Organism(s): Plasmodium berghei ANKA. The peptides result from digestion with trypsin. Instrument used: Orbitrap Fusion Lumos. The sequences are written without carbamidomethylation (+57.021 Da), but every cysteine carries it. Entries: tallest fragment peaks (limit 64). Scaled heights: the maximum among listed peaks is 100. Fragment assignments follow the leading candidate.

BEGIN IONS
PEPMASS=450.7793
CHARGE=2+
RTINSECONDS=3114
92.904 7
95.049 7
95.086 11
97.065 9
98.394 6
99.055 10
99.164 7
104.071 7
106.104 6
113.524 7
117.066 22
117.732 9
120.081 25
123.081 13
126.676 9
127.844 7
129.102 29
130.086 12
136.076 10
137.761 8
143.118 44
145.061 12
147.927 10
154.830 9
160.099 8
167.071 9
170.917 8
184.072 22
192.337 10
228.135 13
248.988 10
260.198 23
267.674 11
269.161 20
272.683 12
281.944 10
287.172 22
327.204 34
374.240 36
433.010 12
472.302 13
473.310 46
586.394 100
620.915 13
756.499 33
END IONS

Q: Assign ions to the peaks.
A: 260.198 -> y2 +LK, 374.240 -> y3 +N, 473.310 -> y4 +V, 586.394 -> y5 +L, 756.499 -> y7 +GI, 145.061 -> b2 +GS, 129.102 -> y1-H2O, 130.086 -> y1-NH3, 184.072 -> b3-H2O, 117.066 -> a2, 228.135 -> internal NL, 327.204 -> internal LVN

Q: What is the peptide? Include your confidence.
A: GSGILVNLK
Match probability: 0.99

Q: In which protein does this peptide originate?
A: Phosphoinositide phospholipase C (PBANKA_1211900, A0A509ATV4), residues 1328 to 1336.